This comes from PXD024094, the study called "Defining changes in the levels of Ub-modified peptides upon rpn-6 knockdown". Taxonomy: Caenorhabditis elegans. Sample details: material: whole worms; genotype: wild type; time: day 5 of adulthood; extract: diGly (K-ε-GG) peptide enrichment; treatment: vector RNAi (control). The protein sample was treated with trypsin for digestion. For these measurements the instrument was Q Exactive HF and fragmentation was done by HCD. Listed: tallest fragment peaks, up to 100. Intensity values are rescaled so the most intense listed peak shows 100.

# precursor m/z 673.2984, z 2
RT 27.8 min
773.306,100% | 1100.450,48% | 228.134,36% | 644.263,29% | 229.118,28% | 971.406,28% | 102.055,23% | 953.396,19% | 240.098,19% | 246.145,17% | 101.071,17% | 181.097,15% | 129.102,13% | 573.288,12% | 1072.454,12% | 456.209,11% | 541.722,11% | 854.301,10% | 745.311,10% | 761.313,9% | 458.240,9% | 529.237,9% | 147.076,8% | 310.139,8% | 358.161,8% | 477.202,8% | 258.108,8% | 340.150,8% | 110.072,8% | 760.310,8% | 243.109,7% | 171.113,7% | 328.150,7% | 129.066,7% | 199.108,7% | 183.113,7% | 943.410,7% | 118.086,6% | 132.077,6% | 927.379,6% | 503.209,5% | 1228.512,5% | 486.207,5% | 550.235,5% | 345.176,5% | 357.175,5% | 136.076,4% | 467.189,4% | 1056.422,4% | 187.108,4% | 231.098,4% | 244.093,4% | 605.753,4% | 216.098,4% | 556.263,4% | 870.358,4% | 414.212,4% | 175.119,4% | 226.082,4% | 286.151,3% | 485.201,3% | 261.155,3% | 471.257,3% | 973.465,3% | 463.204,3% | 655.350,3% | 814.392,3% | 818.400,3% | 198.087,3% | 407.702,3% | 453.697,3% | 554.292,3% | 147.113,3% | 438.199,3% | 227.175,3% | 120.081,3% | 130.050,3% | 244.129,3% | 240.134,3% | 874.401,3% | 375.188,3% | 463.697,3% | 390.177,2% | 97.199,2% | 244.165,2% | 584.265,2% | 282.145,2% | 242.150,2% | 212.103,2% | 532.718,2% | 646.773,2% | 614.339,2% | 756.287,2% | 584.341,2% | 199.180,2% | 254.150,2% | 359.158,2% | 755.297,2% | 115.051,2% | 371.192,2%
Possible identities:
1. REQDDEPTEQV [very high]
Modified residues: none
Formula: C53H84N16O25
Theoretical neutral mass: 1344.5794 Da
Precursor error: +2.1 ppm
Bond coverage: 9 of 10
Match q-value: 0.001
Protein match: Vitellogenin-6 (vit-6, P18948)
Observed mass: 1344.582 Da
Termini: one end was not made by the enzyme
Annotation:
| m/z | ion |
|---|---|
| 773.31 | b6 |
| 1100.45 | b9 |
| 228.13 | y2-H2O |
| 644.26 | b5 |
| 229.12 | y2-NH3 |
| 971.41 | b8 |
| 102.06 | imm(E) |
| 953.40 | b8-H2O |
| 240.10 | int EQ-H2O |
| 246.15 | y2 |
| 101.07 | imm(Q) |
| 181.10 | int PT-H2O |
| 573.29 | y5 |
| 1072.45 | a9 |
| 456.21 | int PTEQ |
| 541.72 | b9-H2O(2+) |
| 745.31 | a6 |
| 529.24 | b4 |
| 310.14 | int EPT-H2O |
| 358.16 | y3-NH3 |
| 477.20 | b8-H2O(2+) |
| 258.11 | int EQ |
| 171.11 | int PT-CO |
| 328.15 | int EPT |
| 199.11 | int PT |
| 943.41 | a8 |
| 118.09 | y1 |
| 1228.51 | b10 |
| 486.21 | b8(2+) |
| 357.18 | y3-H2O |
| 231.10 | int TE |
| 244.09 | int QD |
| 605.75 | b10-H2O(2+) |
| 216.10 | int QD-CO |
| 556.26 | y5-NH3 |
| 870.36 | b7 |
| 414.21 | b3 |
| 286.15 | b2 |
| 375.19 | y3 |
| 359.16 | int TEQ |
| 755.30 | b6-H2O |